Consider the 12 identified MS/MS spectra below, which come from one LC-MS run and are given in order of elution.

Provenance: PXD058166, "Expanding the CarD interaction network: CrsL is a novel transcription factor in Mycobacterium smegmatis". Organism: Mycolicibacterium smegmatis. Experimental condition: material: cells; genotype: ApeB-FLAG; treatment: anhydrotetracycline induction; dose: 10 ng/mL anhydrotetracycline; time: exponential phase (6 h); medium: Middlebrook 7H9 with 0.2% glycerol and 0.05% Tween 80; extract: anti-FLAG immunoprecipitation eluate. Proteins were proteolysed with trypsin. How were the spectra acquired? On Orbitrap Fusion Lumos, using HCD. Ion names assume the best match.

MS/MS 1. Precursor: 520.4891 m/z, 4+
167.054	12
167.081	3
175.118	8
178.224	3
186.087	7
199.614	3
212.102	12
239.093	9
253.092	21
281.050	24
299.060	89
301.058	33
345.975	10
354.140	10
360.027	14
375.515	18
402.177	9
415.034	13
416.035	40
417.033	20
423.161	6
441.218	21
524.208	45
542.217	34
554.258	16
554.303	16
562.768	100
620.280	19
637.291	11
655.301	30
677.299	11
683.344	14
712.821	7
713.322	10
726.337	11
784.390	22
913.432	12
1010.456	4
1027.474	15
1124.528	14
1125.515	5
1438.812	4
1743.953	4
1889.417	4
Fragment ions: 175.118 -> y1+, 186.087 -> int. AN, 212.102 -> int. PN, 253.092 -> b2+, 354.140 -> b3+, 375.515 -> y9+++, 423.161 -> b4-H2O+, 441.218 -> y3+, 524.208 -> b5-H2O+, 542.217 -> b5+, 554.258 -> y9-NH3++, 554.303 -> y4+, 562.768 -> y9++, 620.280 -> y10++, 637.291 -> b6-H2O+, 655.301 -> b6+, 677.299 -> y11++, 683.344 -> y5+, 712.821 -> y12++, 713.322 -> y12++ M+1, 726.337 -> b7+, 784.390 -> y6+, 913.432 -> y7+, 1010.456 -> y8-NH3+, 1027.474 -> y8+, 1124.528 -> y9+
Proposed sequence: HDTSTLANDPNETELHER, 0.99
Mods: none

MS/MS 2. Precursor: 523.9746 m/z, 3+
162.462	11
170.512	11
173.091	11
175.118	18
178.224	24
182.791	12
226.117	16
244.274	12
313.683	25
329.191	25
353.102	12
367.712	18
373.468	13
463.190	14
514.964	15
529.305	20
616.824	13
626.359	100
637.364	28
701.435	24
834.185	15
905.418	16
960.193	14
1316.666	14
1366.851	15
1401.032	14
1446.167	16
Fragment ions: 173.091 -> b2+, 175.118 -> y1+, 226.117 -> b3-H2O+, 313.683 -> y6++, 329.191 -> y3+, 367.712 -> b8++, 529.305 -> y5+, 626.359 -> y6+, 637.364 -> b7+
Proposed sequence: ATAPKPAPPLPSLPGR, 0.90
Mods: none

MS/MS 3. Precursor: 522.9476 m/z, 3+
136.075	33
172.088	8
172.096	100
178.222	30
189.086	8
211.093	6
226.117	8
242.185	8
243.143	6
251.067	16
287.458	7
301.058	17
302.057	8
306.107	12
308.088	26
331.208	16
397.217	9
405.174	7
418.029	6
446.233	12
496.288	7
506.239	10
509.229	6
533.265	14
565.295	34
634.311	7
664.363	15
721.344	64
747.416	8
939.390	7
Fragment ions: 242.185 -> b2+, 331.208 -> y3+, 446.233 -> y4+, 506.239 -> int. PFNF, 533.265 -> y5+, 634.311 -> y6+, 721.344 -> y7+, 747.416 -> b6+
Proposed sequence: LKPFNFVSTSDVGR, 0.99
Mods: none

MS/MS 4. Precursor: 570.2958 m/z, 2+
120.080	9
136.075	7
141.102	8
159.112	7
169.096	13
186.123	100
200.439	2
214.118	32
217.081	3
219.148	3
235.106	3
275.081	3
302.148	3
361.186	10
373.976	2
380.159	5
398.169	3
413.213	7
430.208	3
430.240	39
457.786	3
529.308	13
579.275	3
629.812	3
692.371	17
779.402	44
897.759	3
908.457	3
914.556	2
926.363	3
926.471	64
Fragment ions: 120.080 -> imm(F), 136.075 -> imm(Y), 186.123 -> a2+, 214.118 -> b2+, 235.106 -> int. FS, 361.186 -> b3+, 380.159 -> int. FSY-H2O, 398.169 -> int. FSY, 413.213 -> y4-NH3+, 430.208 -> b4-H2O+, 430.240 -> y4+, 529.308 -> y5+, 692.371 -> y6+, 779.402 -> y7+, 908.457 -> y8-H2O+, 926.471 -> y8+
Proposed sequence: NVFSYVPGTR, 0.99
Mods: none

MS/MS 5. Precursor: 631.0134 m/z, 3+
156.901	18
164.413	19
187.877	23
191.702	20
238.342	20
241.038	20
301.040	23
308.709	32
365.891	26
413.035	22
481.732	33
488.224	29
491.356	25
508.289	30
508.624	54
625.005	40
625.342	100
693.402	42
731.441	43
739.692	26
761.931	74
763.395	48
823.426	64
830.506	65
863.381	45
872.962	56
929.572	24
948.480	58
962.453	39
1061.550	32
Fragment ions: 308.709 -> y5++, 481.732 -> b8++, 488.224 -> b4-H2O+, 508.289 -> y13+++, 508.624 -> y13+++ M+1, 625.005 -> prec-H2O+++, 625.342 -> prec-NH3+++, 693.402 -> y12++, 731.441 -> y6+, 761.931 -> y13++, 823.426 -> b14++, 830.506 -> y7+, 863.381 -> b7+, 872.962 -> b15++, 929.572 -> y8+, 962.453 -> b8+
Proposed sequence: [-17.0265]-QEKHDIEVVVDRLTVK, 0.99
Mods: cyclisation to pyroglutamate on the N-terminus

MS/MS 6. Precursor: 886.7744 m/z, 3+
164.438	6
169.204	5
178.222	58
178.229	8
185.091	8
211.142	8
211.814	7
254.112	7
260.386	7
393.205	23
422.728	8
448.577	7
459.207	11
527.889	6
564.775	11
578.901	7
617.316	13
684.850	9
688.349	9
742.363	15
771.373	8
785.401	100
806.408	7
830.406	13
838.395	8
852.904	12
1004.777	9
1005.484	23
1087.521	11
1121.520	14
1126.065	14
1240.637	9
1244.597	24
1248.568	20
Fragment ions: 185.091 -> int. PS, 211.142 -> int. PL, 393.205 -> y7++, 617.316 -> y5+, 688.349 -> y6+, 785.401 -> y7+, 1005.484 -> y9+, 1087.521 -> b10+, 1244.597 -> y23++, 1248.568 -> y12+
Proposed sequence: AVPSSC[+57.0215]TERVPLLGADGYPAAWNAR, 0.90
Mods: carbamidomethylation on C6

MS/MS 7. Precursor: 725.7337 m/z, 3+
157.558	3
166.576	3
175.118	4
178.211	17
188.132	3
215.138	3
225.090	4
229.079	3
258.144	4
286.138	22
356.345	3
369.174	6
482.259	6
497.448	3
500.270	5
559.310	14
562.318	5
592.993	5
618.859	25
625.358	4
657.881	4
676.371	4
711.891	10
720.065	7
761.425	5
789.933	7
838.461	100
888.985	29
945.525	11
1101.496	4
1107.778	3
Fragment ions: 175.118 -> y1+, 215.138 -> int. LT, 258.144 -> a3+, 286.138 -> b3+, 482.259 -> b5-H2O+, 500.270 -> b5+, 562.318 -> y12++, 618.859 -> y13++, 676.371 -> y14++, 711.891 -> y15++, 761.425 -> y16++, 789.933 -> y17++, 838.461 -> y18++, 888.985 -> y19++, 945.525 -> y20++
Proposed sequence: DGLLTPGVADLGPGGISGRPVAR, 0.90
Mods: none

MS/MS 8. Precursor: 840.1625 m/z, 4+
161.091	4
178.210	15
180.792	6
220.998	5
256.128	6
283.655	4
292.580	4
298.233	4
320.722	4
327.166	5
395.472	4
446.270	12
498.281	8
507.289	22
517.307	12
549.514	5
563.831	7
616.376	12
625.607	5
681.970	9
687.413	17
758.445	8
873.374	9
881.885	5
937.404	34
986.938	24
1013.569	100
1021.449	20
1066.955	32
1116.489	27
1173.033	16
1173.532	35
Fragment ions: 256.128 -> int. PGT, 327.166 -> int. PGTA, 446.270 -> y4+, 498.281 -> y11-H2O++, 507.289 -> y11++, 517.307 -> y5+, 563.831 -> y12++, 616.376 -> y6+, 687.413 -> y7+, 758.445 -> y8+, 873.374 -> b15++, 937.404 -> b16++, 986.938 -> b17++, 1013.569 -> y11+, 1066.955 -> b18++, 1116.489 -> b19++, 1173.033 -> b20++, 1173.532 -> b20++ M+1
Proposed sequence: SDSLWQAHDARYEADQVC[+57.0215]VIPGTAAVAGITR, 0.90
Mods: carbamidomethylation on C18

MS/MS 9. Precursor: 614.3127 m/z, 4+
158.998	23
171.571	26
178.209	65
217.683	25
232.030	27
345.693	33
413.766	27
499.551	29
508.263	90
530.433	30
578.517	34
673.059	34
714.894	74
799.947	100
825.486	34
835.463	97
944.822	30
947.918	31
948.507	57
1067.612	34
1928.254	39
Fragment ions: 714.894 -> y12++, 799.947 -> y14++, 825.486 -> y7+, 835.463 -> y15++, 948.507 -> y17++, 1067.612 -> y9+
Proposed sequence: SNGGQDPEAGIDFVNKLVTEHVK, 0.90
Mods: none

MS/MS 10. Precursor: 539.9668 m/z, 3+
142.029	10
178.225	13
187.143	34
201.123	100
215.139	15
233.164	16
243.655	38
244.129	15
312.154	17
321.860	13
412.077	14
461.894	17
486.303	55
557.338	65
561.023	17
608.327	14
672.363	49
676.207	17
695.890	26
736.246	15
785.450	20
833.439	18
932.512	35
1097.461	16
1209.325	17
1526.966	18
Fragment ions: 187.143 -> int. LT-CO, 201.123 -> a2+, 215.139 -> int. LT, 243.655 -> y4++, 244.129 -> int. DK, 312.154 -> b3-H2O+, 486.303 -> y4+, 557.338 -> y5+, 672.363 -> y6+, 785.450 -> y7+, 833.439 -> b7+, 932.512 -> y8+
Proposed sequence: DLTLDKFIDAPTLR, 0.90
Mods: none

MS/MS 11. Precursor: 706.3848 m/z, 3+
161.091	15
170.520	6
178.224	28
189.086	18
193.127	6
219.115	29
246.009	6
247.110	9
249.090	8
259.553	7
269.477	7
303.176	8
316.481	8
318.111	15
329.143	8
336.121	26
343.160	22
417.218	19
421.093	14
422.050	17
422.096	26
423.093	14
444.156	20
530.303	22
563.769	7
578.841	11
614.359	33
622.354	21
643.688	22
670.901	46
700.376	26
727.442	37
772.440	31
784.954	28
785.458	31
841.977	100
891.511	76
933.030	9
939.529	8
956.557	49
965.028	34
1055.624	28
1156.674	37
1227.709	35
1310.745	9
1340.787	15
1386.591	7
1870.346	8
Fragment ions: 161.091 -> a2+, 189.086 -> b2+, 219.115 -> int. M[+15.9949]V-CO, 247.110 -> int. M[+15.9949]V, 249.090 -> int. TM[+15.9949], 303.176 -> y3+, 318.111 -> b3-H2O+, 329.143 -> int. VND, 336.121 -> b3+, 343.160 -> int. NDI, 417.218 -> y4+, 530.303 -> y5+, 578.841 -> y11++, 614.359 -> y12++, 643.688 -> y18+++, 670.901 -> y13++, 700.376 -> prec-H2O+++, 727.442 -> y14++, 772.440 -> y7+, 784.954 -> y15++, 785.458 -> y15++ M+1, 841.977 -> y16++, 891.511 -> y17++, 933.030 -> y18-CH4SO++, 939.529 -> y9-NH3+, 956.557 -> y9+, 965.028 -> y18++, 1055.624 -> y10+, 1156.674 -> y11+, 1227.709 -> y12+, 1340.787 -> y13+
Proposed sequence: STM[+15.9949]VNDILATVLANKLNGAR, 0.99
Mods: oxidation on M3

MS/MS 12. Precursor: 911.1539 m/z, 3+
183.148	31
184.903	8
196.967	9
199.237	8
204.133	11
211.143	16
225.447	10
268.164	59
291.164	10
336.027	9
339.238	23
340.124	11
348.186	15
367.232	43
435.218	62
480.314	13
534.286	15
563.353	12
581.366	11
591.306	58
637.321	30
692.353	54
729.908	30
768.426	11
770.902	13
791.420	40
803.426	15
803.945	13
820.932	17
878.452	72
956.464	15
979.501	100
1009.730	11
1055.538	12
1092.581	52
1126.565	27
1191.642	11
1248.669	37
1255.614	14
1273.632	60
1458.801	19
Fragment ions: 183.148 -> int. PL-CO, 204.133 -> y2+, 211.143 -> int. PL, 268.164 -> int. PLG, 291.164 -> y3+, 340.124 -> b3-H2O+, 348.186 -> y4+, 367.232 -> int. PLGV, 435.218 -> y5+, 480.314 -> int. PLGVL, 534.286 -> y6+, 581.366 -> int. PLGVLT, 591.306 -> y7+, 637.321 -> b11++, 692.353 -> y8+, 729.908 -> y16++, 770.902 -> b14++, 791.420 -> y9+, 878.452 -> y10+, 956.464 -> b8+, 979.501 -> y11+, 1055.538 -> b9+, 1092.581 -> y12+, 1126.565 -> b10+, 1191.642 -> y13+, 1248.669 -> y14+, 1255.614 -> b11-H2O+, 1273.632 -> b11+, 1458.801 -> y16+
Proposed sequence: ENNLKEIDVAFPLGVLTSVTGVSGSGK, 0.99
Mods: none